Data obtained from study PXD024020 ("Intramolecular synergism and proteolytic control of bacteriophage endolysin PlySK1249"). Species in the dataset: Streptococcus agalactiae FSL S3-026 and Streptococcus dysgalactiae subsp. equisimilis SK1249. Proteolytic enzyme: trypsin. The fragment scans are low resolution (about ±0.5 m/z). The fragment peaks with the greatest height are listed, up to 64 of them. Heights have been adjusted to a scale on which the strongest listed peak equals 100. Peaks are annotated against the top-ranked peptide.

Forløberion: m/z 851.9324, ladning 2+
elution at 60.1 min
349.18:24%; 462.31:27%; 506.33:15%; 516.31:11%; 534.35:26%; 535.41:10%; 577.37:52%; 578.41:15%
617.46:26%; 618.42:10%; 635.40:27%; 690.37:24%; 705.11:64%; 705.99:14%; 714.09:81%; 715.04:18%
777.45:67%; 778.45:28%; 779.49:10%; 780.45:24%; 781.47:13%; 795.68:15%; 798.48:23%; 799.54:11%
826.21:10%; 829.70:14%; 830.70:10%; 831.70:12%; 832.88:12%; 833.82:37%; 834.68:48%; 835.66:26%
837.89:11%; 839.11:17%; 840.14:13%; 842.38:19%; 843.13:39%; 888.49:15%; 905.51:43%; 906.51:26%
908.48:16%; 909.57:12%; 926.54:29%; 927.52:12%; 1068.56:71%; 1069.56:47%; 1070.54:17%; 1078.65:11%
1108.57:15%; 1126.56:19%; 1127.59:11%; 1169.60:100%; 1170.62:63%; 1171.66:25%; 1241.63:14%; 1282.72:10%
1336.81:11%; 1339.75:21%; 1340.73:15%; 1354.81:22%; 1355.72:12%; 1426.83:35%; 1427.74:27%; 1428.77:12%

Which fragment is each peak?
349.18: y(3), 462.31: y(4), 577.37: y(5), 690.37: y(6), 777.45: y(7), 905.51: y(8), 1068.56: y(9), 1169.60: y(10), 1282.72: y(11), 1339.75: y(12), 1426.83: y(13), 714.09: y(13)^2, 795.68: y(14)^2, 534.35: b(5), 635.40: b(6), 798.48: b(7), 926.54: b(8), 1126.56: b(10), 1241.63: b(11), 1354.81: b(12), 888.49: y(8)-17, 516.31: b(5)-18, 617.46: b(6)-18, 780.45: b(7)-18, 908.48: b(8)-18, 1108.57: b(10)-18, 1336.81: b(12)-18, 506.33: a(5), 843.13: p-18^2, 535.41: b(5) 13C, 578.41: y(5) 13C, 618.42: b(6)-18 13C, 778.45: y(7) 13C, 781.47: b(7)-18 13C, 799.54: b(7) 13C, 906.51: y(8) 13C, 927.52: b(8) 13C, 1069.56: y(9) 13C, 1127.59: b(10) 13C, 1170.62: y(10) 13C, 1340.73: y(12) 13C, 1355.72: b(12) 13C, 1427.74: y(13) 13C

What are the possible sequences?
* LYSGLTYQSLDLSDK | 99%

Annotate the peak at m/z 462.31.
The ion y(4) gives the peak at m/z 462.31; it corresponds to the last 4 residues (LSDK), charge 1+.

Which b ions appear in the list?
b5, b6, b7, b8, b10, b11 and b12.

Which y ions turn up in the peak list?
y3, y4, y5, y6, y7, y8, y9, y10, y11, y12, y13 and y14.